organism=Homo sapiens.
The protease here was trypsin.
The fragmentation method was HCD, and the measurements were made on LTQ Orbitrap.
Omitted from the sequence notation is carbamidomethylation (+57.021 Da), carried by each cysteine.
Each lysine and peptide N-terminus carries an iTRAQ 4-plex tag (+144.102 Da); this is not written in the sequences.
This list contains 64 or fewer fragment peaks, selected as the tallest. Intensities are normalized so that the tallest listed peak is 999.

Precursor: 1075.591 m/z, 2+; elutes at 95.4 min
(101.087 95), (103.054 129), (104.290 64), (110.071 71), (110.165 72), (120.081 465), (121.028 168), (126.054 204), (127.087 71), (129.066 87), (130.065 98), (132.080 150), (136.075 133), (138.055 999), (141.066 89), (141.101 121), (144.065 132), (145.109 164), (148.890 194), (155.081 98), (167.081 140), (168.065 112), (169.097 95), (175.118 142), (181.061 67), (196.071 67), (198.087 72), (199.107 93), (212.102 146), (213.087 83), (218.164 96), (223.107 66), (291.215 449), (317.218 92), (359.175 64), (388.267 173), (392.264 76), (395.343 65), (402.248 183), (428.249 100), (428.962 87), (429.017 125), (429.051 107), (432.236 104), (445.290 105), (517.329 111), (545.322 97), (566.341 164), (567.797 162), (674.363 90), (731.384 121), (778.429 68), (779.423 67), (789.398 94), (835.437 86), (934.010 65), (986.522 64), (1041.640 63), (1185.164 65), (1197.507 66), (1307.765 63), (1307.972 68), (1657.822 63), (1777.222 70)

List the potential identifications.
TWIEGLTGLSIGPDFQK 0.99

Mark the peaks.
mz,ion
291.215,y1 +K
566.341,y3 +FQ
778.429,y5 +PD
835.437,y6 +G
432.236,b2 +TW
545.322,b3 +I
674.363,b4 +E
731.384,b5 +G
402.248,y2-NH3
218.164,a1
517.329,a3
120.081,immonium F
145.109,whole tag

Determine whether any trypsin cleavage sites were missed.
Missed cleavages: none.

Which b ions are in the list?
b2, b3, b4 and b5.

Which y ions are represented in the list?
y1, y3, y5 and y6.

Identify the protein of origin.
Calponin-2 (CNN2, Q99439), residues 36 to 52.